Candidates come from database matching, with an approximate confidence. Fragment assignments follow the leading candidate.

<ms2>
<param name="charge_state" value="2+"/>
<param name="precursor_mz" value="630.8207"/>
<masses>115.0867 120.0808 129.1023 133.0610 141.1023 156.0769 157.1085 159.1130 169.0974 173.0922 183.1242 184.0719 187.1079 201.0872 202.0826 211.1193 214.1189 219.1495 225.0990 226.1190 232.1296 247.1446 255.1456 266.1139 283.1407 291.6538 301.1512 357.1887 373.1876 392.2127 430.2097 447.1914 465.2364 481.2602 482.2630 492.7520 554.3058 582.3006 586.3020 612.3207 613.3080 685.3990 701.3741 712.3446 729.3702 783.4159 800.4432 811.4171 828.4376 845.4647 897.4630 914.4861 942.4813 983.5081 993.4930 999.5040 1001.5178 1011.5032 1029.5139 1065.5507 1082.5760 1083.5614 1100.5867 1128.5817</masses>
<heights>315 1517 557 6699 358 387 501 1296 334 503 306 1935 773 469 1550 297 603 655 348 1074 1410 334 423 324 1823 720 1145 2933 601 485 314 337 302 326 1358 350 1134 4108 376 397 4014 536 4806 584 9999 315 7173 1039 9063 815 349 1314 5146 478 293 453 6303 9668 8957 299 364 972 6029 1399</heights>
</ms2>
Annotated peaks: 120.0808 (Imm-F), 133.0610 (y1), 159.1130 (SV-CO internal), 169.0974 (SV-H2O internal), 173.0922 (a2), 184.0719 (NS-H2O internal), 187.1079 (SV internal), 201.0872 (b2), 202.0826 (NS internal), 214.1189 (y2-H2O), 219.1495 (FV-CO internal), 226.1190 (PQ internal), 232.1296 (y2), 247.1446 (FV internal), 283.1407 (b5-NH3++), 291.6538 (b5++), 301.1512 (y3-H2O), 357.1887 (b3), 373.1876 (PQF internal), 554.3058 (a5), 582.3006 (b5), 586.3020 (y10-H2O++), 701.3741 (a6), 712.3446 (b6-NH3), 729.3702 (b6), 800.4432 (a7), 811.4171 (b7-NH3), 828.4376 (b7), 914.4861 (a8), 942.4813 (b8), 1001.5178 (a9), 1011.5032 (b9-H2O), 1029.5139 (b9), 1100.5867 (a10), 1128.5817 (b10)
Matches: {"AERPQFVNSVN": 0.99}
Formula: C54H85N17O18
Monoisotopic mass: 1259.6258 Da
Explained intensity: 86%
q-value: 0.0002
From protein: Probable U2 small nuclear ribonucleoprotein A' (mog-2, Q9BLB6)
Cleavage: one end was not made by the enzyme

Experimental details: Organism(s): Caenorhabditis elegans. The study asks whether the disordered C-terminal domain of the synaptonemal complex protein SYP-4 carries phosphorylation sites that regulate meiotic crossovers in C. elegans. HA-tagged SYP-4 was immunoprecipitated from meiotic nuclei of synchronised young adults (three biological replicates; two trypsin-digested, one chymotrypsin-digested) and analysed for phosphosites. There are no treatment or genotype comparisons. Conditions of this sample: strain: syp-4::ha(ie29); gfp::cosa-1(meIs8); genotype: HA-tagged SYP-4, GFP-tagged COSA-1; material: meiotic nuclei from germline; time: young adult (48 hours after L1); medium: peptone-enriched nematode growth medium with E. coli OP50; treatment: bait: anti-HA antibody (SYP-4::HA); extract: anti-HA immunoprecipitation, in-gel digestion. Proteins were digested with chymotrypsin.